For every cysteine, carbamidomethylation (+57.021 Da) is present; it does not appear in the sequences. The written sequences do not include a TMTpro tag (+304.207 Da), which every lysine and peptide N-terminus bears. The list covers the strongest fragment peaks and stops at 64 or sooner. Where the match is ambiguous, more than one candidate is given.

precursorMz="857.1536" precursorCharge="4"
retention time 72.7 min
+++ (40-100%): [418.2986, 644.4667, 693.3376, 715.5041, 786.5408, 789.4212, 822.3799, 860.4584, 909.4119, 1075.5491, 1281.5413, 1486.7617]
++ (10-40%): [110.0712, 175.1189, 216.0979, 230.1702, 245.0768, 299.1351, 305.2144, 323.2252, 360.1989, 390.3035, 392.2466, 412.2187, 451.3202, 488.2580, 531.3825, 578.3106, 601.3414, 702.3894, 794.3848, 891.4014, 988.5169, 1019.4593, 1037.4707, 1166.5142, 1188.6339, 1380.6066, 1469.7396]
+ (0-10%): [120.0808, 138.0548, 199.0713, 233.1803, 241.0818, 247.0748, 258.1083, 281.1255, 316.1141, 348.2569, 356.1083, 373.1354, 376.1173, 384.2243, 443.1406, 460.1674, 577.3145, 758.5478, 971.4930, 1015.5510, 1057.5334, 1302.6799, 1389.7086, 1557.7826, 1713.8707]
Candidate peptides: {"SGEDESQEDVLMDEAPSNLSQASTLQANR": "99%"}
Calculated monoisotopic mass: 3424.5861 Da | Intensity explained: 67% | Bonds covered: 22 of 28 | Precursor neutral mass: 3424.585 Da
Matched peaks:
175.12 y(1)
216.10 internal-SQ
245.08 internal-ED
247.07 internal-MD
258.11 internal-QE
281.13 internal-PSN-H2O
299.14 internal-PSN
305.21 cleaved tag
316.11 internal-DEA
360.20 y(3)
373.14 internal-QED
376.12 internal-MDE
392.25 b(1)
412.22 internal-PSNL
460.17 internal-DESQ
488.26 y(4)
578.31 b(3)
601.34 y(5)
693.34 b(4)
702.39 y(6)
789.42 y(7)
794.38 a(5)
822.38 b(5)
860.46 y(8)
891.40 b(6)-H2O
909.41 b(6)
971.49 y(9)-NH3
988.52 y(9)
1019.46 b(7)-H2O
1037.47 b(7)
1057.53 y(10)-H2O
1075.55 y(10)
1166.51 b(8)
1188.63 y(11)
1281.54 b(9)
1302.68 y(12)
1380.61 b(10)
1389.71 y(13)
1469.74 y(14)-NH3
1486.76 y(14)

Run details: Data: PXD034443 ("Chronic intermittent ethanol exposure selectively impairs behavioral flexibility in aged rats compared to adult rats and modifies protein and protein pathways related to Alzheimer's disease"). The sample was obtained from Rattus norvegicus. Sample details: material: hippocampus; time: aged (70 weeks old at start); tmt mix: ethanol gavage and water gavage rats; fraction: 1. Digestion was done with trypsin. Instrument = Q Exactive HF.